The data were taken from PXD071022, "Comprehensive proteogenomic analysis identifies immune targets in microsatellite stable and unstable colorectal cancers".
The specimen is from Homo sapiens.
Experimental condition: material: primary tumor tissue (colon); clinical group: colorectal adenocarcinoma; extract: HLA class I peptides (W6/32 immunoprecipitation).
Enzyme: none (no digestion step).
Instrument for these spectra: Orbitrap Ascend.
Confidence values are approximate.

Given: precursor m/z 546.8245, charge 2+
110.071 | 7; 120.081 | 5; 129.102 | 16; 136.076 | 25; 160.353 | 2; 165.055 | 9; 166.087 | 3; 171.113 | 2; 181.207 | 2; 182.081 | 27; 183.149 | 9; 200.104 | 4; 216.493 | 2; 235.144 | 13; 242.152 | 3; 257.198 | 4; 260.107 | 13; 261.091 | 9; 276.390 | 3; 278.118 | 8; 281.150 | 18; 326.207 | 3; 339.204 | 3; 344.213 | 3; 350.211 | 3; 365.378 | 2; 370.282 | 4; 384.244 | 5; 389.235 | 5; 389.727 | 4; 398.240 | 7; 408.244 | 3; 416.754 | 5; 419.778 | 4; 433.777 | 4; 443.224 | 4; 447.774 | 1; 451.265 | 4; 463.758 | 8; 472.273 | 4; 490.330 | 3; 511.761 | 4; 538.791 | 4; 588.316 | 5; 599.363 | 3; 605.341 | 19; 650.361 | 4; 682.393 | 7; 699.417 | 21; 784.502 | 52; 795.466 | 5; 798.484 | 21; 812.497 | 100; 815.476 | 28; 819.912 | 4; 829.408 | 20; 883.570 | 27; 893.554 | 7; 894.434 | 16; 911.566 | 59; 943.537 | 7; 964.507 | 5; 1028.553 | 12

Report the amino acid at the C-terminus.
Tyrosine, written Y.

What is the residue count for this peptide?
9 residues.

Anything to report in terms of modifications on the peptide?
Nope.

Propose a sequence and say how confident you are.
  KKITNNIVY [0.99]

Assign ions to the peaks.
m/z 182.081: y1 +Y
m/z 281.150: y2 +V
m/z 257.198: b2 +KK
m/z 370.282: b3 +I
m/z 699.417: b6 +TNN
m/z 350.211: b6++
m/z 812.497: b7 +I
m/z 911.566: b8 +V
m/z 682.393: b6-NH3
m/z 795.466: b7-NH3
m/z 398.240: b7-NH3++
m/z 893.554: b8-H2O
m/z 447.774: b8-NH3++
m/z 784.502: a7
m/z 883.570: a8
m/z 443.224: int(ITNN)
m/z 136.076: immonium Y